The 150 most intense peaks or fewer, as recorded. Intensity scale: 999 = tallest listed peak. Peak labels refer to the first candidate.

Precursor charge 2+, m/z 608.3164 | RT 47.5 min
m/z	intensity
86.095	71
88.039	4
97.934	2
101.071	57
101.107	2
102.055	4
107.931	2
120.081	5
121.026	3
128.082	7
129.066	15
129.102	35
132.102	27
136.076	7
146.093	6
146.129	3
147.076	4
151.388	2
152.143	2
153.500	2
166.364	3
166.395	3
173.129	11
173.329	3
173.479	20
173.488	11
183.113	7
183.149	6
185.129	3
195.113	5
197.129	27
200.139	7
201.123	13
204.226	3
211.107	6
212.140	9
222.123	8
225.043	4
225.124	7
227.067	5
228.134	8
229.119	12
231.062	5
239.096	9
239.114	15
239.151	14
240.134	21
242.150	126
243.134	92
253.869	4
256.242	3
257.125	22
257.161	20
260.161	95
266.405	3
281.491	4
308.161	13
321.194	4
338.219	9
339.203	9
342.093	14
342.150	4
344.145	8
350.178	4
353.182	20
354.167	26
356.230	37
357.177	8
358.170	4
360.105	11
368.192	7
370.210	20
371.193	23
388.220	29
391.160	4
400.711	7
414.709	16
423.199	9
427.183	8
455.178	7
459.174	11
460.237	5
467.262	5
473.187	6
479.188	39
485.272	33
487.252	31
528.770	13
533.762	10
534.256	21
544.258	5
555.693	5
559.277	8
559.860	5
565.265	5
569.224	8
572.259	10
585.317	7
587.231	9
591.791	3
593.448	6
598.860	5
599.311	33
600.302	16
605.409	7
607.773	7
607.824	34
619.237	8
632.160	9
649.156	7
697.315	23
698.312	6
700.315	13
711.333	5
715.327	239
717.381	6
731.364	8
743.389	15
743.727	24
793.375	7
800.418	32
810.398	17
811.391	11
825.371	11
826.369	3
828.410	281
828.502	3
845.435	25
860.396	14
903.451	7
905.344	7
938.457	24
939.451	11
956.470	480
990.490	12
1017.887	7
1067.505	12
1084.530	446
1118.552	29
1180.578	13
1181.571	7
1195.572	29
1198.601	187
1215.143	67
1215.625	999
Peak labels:
132.102 → y1+
260.161 → y2+
388.220 → y3+
731.364 → y6+
860.396 → y7+
257.161 → b2+
356.230 → b3+
485.272 → b4+
600.302 → b5+
715.327 → b6+
358.170 → b6++
828.410 → b7+
414.709 → b7++
956.470 → b8+
1084.530 → b9+
242.150 → y2-H2O+
243.134 → y2-NH3+
370.210 → y3-H2O+
371.193 → y3-NH3+
239.151 → b2-H2O+
240.134 → b2-NH3+
338.219 → b3-H2O+
339.203 → b3-NH3+
467.262 → b4-H2O+
697.315 → b6-H2O+
810.398 → b7-H2O+
811.391 → b7-NH3+
938.457 → b8-H2O+
1067.505 → b9-NH3+
533.762 → b9-H2O++
534.256 → b9-NH3++
101.107 → a1+
800.418 → a7+
599.311 → precursor-H2O++
1215.625 → precursor+
200.139 → int. QV-CO
201.123 → int. VE-CO
211.107 → int. VE-H2O
228.134 → int. QV
229.119 → int. VE
231.062 → int. DD
257.125 → int. QQ
342.093 → int. EDD-H2O
344.145 → int. VED
357.177 → int. QVE
360.105 → int. EDD
459.174 → int. VEDD
473.187 → int. EDDI
86.095 → immonium L/I
88.039 → immonium D
101.071 → immonium Q
102.055 → immonium E
698.312 → b6-H2O+ M+1
Sequence: KQVEDDIQQL (0.99)
PTMs: none; Elemental formula: C51H86N14O20; Calculated mass: 1214.6143 Da; Error: +3.3 ppm; Intensity explained: 76%; Cleavages seen: 8 of 9; Protein: 26S proteasome regulatory subunit 7 (PSMC2, P35998); Taxon: Homo sapiens; Measured neutral mass: 1214.618 Da

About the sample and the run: Taxon: Homo sapiens. Sample details: run type: fraction series; strain: SK-N-MC expressing HLA-A*02:01; material: cells; health: Ewing sarcoma; treatment: untreated; extract: HLA class I peptides (bb7.2 immunoprecipitation); fraction: 6. Enzyme field: none; sample not digested. Note that the instrument was Orbitrap Fusion.